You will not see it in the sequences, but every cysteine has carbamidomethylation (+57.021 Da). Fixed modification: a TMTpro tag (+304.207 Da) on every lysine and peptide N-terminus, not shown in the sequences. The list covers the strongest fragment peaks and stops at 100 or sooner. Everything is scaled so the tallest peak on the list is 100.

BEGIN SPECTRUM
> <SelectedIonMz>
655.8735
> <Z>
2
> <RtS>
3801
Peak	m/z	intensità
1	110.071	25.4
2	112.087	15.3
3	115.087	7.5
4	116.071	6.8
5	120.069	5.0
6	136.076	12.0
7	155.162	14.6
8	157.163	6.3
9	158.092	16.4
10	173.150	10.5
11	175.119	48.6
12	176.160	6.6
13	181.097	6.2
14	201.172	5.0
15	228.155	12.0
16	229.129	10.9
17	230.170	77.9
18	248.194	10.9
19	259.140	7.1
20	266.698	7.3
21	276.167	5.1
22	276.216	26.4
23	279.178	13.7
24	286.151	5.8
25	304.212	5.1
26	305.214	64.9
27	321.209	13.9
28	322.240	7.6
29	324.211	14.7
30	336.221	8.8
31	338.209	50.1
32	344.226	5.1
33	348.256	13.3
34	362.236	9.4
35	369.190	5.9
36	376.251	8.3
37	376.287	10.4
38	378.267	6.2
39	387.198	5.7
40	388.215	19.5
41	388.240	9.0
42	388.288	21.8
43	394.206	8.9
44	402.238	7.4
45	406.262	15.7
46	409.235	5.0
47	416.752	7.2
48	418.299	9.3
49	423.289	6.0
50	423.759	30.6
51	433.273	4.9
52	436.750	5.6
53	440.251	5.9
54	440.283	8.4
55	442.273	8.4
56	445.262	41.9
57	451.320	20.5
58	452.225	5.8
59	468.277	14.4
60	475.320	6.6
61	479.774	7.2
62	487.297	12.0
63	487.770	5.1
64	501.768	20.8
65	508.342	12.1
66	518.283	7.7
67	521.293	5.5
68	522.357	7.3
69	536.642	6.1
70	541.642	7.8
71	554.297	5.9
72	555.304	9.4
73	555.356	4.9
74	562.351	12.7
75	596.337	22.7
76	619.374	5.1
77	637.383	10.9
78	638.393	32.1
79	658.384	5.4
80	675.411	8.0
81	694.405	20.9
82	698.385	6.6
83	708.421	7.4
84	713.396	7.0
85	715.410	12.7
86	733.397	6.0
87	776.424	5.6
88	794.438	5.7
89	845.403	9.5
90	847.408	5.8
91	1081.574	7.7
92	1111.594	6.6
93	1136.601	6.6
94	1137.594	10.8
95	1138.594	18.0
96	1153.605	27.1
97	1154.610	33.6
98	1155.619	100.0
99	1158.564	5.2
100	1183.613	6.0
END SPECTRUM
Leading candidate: YQPTIQTR (0.90)
Formula: C52[13C]7H96N14[15N]2O17
Explained intensity: 18%
Bonds covered: 5 of 7
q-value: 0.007
Protein's organism: Homo sapiens
Precursor neutral mass: 1309.732 Da
Labelled peaks: 175.119 = y1, 276.167 = y2, 715.410 = y6, 468.277 = b1, 596.337 = b2, 794.438 = b4, 158.092 = y1-NH3, 259.140 = y2-NH3, 387.198 = y3-NH3, 698.385 = y6-NH3, 776.424 = b4-H2O, 440.283 = a1, 112.087 = imm. R-NH3, 136.076 = imm. Y, 305.214 = tag ion

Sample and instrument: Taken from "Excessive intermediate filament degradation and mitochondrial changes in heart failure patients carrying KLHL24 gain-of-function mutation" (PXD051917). The origin of the sample is Homo sapiens. Digest: trypsin. Acquisition details: instrument Orbitrap Exploris 480, fragmentation HCD.